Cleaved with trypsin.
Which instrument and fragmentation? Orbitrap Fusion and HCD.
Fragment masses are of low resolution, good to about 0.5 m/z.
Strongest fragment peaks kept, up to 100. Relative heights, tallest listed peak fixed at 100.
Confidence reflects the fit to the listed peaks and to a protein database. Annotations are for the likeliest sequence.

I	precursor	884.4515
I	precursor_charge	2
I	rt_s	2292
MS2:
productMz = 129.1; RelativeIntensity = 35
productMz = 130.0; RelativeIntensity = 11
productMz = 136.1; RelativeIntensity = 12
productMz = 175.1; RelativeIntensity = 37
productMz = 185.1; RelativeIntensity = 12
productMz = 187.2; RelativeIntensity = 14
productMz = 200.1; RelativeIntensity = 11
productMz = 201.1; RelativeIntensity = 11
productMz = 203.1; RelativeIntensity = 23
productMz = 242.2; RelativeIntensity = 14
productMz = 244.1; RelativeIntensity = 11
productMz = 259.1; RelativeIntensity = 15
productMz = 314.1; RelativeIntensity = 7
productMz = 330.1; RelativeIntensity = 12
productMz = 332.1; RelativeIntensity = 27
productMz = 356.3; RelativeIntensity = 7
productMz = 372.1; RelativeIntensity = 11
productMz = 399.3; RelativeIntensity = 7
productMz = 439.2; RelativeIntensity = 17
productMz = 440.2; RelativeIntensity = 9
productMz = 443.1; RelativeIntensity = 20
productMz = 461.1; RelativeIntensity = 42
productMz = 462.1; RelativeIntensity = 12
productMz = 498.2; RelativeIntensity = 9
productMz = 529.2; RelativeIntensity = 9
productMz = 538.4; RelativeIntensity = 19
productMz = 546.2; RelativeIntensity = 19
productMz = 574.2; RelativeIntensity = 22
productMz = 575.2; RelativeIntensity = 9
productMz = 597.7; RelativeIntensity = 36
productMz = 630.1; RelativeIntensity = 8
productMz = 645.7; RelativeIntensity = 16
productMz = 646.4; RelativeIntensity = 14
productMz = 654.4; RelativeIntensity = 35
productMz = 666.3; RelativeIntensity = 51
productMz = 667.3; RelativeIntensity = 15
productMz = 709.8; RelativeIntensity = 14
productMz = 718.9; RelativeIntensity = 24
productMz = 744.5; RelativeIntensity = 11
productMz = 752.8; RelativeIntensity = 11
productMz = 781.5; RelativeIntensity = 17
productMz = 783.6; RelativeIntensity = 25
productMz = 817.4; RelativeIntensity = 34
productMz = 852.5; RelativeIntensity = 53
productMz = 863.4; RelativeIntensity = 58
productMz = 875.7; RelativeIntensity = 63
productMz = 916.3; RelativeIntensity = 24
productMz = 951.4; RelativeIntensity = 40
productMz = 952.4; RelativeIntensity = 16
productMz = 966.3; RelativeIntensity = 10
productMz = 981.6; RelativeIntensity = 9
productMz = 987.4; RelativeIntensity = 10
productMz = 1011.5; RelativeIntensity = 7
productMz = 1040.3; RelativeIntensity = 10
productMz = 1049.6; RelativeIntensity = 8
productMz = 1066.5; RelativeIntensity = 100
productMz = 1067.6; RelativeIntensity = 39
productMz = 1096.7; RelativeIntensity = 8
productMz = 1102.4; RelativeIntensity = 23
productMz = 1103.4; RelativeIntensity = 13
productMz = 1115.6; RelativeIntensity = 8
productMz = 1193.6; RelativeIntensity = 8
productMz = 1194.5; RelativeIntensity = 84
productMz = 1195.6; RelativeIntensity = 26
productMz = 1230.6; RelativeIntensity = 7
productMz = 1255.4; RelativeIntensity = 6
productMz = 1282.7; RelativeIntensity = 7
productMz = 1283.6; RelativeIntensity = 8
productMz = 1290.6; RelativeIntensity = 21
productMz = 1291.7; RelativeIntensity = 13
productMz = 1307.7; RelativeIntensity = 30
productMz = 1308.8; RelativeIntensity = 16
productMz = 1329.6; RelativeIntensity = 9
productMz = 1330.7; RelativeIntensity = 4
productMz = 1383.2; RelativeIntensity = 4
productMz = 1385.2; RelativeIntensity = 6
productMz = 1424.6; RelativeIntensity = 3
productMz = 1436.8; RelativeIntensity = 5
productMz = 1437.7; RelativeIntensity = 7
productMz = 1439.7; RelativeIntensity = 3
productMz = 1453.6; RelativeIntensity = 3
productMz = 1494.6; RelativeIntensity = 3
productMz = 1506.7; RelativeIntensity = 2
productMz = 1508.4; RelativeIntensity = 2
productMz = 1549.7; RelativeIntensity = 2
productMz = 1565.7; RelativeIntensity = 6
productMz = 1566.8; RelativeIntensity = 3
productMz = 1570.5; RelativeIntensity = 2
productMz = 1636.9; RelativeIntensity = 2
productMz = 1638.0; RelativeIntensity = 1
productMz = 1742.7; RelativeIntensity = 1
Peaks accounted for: {"y3 +YTR": 439.2, "y4 +V": 538.4, "y5 +K": 666.3, "y6 +D": 781.5, "y12": 1436.8, "y12++": 718.9, "y13++ +E": 783.6, "y14 +A": 1636.9, "b2 +MA": 203.1, "b3 +E": 332.1, "b9": 987.4, "b10 +D": 1102.4, "b11 +K": 1230.6, "b12 +V": 1329.6, "y2-NH3": 259.1, "y12-H2O++": 709.8, "b2-H2O": 185.1, "b3-H2O": 314.1, "y1 or a2": 175.1, "precursor-H2O++": 875.7, "immonium Y": 136.1, "y5 isotope": 667.3, "b10 isotope": 1103.4, "b12 isotope": 1330.7, "y14 isotope": 1638.0}
Best candidate: MAESLLDVQDKVYTR, 0.65; alternatively MASELLDVQDKVYTR, 0.10
The order of two neighbouring residues is in doubt.